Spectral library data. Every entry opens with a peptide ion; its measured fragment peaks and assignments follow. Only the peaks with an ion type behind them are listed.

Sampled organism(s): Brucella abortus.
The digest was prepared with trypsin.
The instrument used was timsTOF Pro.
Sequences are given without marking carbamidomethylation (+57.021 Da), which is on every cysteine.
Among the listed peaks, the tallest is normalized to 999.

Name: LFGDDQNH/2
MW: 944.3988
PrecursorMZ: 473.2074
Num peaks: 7
233.16 145 a2
270.12 157 y2
513.21 148 y4
628.23 200 y5
668.23 241 y6-NH3
685.26 999 y6
832.32 495 y7
Estimated confidence: 99%